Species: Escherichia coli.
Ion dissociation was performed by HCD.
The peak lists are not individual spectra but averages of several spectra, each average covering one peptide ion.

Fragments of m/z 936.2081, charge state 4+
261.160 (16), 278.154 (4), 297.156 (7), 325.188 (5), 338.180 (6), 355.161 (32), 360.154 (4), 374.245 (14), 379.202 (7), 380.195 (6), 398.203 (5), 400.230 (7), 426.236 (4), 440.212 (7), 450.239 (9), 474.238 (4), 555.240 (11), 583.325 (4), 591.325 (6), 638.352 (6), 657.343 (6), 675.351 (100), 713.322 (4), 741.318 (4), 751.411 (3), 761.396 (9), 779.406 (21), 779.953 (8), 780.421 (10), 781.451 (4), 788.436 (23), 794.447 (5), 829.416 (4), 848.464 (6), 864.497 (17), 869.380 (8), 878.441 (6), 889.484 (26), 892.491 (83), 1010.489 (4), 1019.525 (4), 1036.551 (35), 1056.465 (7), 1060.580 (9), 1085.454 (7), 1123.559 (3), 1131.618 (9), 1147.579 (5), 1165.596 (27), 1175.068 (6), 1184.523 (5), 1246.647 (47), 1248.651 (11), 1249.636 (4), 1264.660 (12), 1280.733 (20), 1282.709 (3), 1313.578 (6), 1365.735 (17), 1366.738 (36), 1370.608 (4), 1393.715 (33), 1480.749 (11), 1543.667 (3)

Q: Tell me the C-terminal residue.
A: K, that is, lysine.

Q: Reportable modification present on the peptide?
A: Negative.

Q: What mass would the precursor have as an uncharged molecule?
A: The calculation (m/z − 1.00728) × 4 returns 3740.803 Da.

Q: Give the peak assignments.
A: y2 +MK at 278.15, y3 +T at 379.20, y4 +A at 450.24, y6 +PQ at 675.35, y6²⁺ at 338.18, y7 +L at 788.44, y8 +T at 889.48, y9 +F at 1036.55, y10 +E at 1165.60, y11 +V at 1264.66, y13 +SE at 1480.75, b5 at 591.33, b7 +ST at 779.41, b8 +L at 892.49, b10 +PA at 1060.58, b11 +A at 1131.62, b12 +D at 1246.65, b13 +F at 1393.72, b21²⁺ at 1175.07, y6-H2O at 657.34, y9-NH3 at 1019.53, y10-H2O at 1147.58, b7-H2O at 761.40, a7 at 751.41, a8 at 864.50, a13 at 1365.74, internal-PQA at 297.16, internal-PNL at 325.19, internal-PAAD at 355.16, internal-DFP at 360.15, internal-PQAT at 398.20, internal-PNLD at 440.21, internal-PNLDD at 555.24, internal-PNLDDW at 741.32, b7 isotope at 780.42

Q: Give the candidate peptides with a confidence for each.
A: SRFSLSTLPAADFPNLDDWQSEVEFTLPQATMK
P(correct): 99%
Alternatives: none close

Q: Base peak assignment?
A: The peak at m/z 675.351 is y6: the last 6 residues (PQATMK), charge 1+.

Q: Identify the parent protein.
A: Beta sliding clamp (dnaN, P0A988), residues 104 to 136.

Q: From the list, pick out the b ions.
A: b5, b7, b8, b10, b11, b12, b13 and b21.